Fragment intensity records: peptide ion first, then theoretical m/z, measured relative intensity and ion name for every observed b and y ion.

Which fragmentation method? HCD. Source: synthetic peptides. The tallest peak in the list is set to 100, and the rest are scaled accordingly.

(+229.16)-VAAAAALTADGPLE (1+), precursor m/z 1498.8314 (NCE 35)
329.239 ... 33 (b1)
358.197 ... 6 (y3)
400.276 ... 49 (b2)
471.313 ... 59 (b3)
542.350 ... 75 (b4)
613.387 ... 100 (b5)
684.424 ... 87 (b6)
797.508 ... 31 (b7)
898.556 ... 14 (b8)
1084.620 ... 16 (b10)

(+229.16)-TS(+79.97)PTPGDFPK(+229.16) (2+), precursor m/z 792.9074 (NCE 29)
331.218 ... 17 (b1)
376.276 ... 24 (y1)
445.253 ... 4 (y6(2+))
473.328 ... 62 (y2)
498.216 ... 48 (b2)
620.397 ... 100 (y3)
696.317 ... 4 (b4)
735.424 ... 98 (y4)
792.445 ... 59 (y5)
889.498 ... 57 (y6)
965.418 ... 25 (b7)
990.546 ... 3 (y7)
1087.599 ... 66 (y8)
1112.486 ... 5 (b8)

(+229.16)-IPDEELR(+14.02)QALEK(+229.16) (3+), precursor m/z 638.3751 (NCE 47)
253.163 ... 6 (y2(2+))
343.254 ... 100 (b1)
376.276 ... 63 (y1)
505.318 ... 30 (y2)
550.853 ... 5 (y7(2+))
555.334 ... 29 (b3)
618.402 ... 20 (y3)
679.896 ... 7 (y9(2+))
684.377 ... 13 (b4)
689.440 ... 19 (y4)
785.936 ... 5 (y11(2+))
813.419 ... 16 (b5)
817.498 ... 13 (y5)
926.503 ... 8 (b6)

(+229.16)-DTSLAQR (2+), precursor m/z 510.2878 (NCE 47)
175.119 ... 100 (y1)
345.197 ... 24 (b1)
374.215 ... 8 (y3)
446.245 ... 21 (b2)
533.277 ... 70 (b3)
646.361 ... 39 (b4)
675.378 ... 35 (y6)
717.398 ... 15 (b5)

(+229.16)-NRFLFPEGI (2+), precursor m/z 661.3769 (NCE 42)
132.102 ... 61 (y1)
189.123 ... 41 (y2)
318.166 ... 15 (y3)
344.213 ... 32 (b1)
380.737 ... 78 (b4(2+))
415.219 ... 100 (y4)
454.271 ... 76 (b5(2+))
500.314 ... 46 (b2)
502.798 ... 56 (b6(2+))
562.287 ... 17 (y5)
567.319 ... 54 (b7(2+))
595.830 ... 22 (b8(2+))
760.467 ... 59 (b4)
907.535 ... 56 (b5)
978.541 ... 10 (y8)
1133.630 ... 12 (b7)